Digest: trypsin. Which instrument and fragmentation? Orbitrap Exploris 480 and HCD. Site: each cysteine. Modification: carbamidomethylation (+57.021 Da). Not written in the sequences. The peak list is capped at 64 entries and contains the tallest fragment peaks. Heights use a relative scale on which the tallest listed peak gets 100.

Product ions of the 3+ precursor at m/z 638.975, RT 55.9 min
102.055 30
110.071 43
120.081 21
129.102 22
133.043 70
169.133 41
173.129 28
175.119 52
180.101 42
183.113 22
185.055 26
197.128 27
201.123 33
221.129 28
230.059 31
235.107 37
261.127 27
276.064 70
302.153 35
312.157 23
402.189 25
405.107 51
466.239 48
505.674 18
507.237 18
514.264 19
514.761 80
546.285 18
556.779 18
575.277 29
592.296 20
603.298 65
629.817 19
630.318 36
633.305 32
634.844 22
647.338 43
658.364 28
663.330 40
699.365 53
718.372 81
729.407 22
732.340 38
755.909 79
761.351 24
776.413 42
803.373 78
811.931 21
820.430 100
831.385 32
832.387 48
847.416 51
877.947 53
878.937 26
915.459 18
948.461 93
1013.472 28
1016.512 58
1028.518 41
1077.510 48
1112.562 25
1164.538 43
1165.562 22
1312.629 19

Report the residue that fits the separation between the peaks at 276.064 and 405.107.
The match is glutamate (E): gap 129.043, residue mass 129.043.

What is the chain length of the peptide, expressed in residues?
The peptide is 15 residues long.

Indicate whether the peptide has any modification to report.
No, there is none to report.

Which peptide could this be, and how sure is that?
#1 CDELERPLVAEHYQR (99%)

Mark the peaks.
E immonium 102.055 | H immonium 110.071 | a1 133.043 | y1 175.119 | b2 276.064 | y4++ 302.153 | y6++ 402.189 | b3 405.107 | y3 466.239 | b8++ 507.237 | b9++ 556.779 | b10++ 592.296 | y4 603.298 | precursor-NH3+++ 633.305 | y10++ 634.844 | y11++ 699.365 | y5 732.340 | y12++ 755.909 | y6 803.373 | y13++ 820.430 | y14++ 877.947 | b8 1013.472 | b10-H2O 1165.562 | b11 1312.629

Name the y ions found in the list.
y1, y3, y4, y5, y6, y10, y11, y12, y13 and y14.

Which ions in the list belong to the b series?
b2, b3, b8, b9, b10 and b11.

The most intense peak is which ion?
At m/z 820.430: y13++, corresponding to the last 13 residues (ELERPLVAEHYQR), charge 2+.